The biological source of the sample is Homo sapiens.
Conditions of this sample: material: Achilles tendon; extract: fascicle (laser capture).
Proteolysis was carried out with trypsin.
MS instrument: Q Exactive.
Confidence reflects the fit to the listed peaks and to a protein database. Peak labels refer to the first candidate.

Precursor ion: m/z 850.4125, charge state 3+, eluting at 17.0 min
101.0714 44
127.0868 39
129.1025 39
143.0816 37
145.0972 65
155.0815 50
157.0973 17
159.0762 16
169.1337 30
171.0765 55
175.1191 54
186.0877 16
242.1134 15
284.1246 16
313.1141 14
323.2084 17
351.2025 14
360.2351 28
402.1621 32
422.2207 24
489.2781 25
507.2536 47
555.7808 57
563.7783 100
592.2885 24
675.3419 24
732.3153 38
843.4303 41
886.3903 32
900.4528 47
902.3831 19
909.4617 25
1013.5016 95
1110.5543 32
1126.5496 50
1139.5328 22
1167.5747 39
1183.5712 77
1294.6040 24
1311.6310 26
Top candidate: unassigned
Measured neutral mass: 2548.216 Da